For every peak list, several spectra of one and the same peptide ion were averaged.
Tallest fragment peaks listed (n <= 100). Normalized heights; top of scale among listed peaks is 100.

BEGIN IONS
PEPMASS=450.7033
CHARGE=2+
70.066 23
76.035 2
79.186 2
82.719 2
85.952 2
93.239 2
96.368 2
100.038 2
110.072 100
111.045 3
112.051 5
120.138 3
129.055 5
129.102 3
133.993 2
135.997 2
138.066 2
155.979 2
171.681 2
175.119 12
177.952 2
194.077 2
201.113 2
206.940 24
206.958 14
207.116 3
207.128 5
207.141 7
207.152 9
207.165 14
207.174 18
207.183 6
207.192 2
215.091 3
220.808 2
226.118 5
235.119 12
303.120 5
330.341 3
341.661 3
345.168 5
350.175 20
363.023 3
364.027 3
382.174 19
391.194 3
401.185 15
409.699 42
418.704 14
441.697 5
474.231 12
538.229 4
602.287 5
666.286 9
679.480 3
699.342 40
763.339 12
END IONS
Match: HPQM[+15.9949]SER (confidence 0.99)
PTMs: oxidation on M4 | Monoisotopic mass: 899.3920 Da | Matched intensity: 55% | Bond coverage: 5 of 6 | Order not shown by the fragments: S5-E6
Interpreted peaks: 175.119 y1; 391.194 y3; 538.229 y4; 666.286 y5; 763.339 y6; 382.174 y6^2+; 235.119 b2; 474.231 y4-CH4SO; 602.287 y5-CH4SO; 699.342 y6-CH4SO; 350.175 y6-CH4SO^2+; 345.168 b3-H2O; 418.704 precursor-CH4SO^2+; 441.697 precursor-H2O^2+; 70.066 Imm-P; 110.072 Imm-H

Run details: The origin of the sample is Escherichia coli. MS2 fragmentation method: HCD.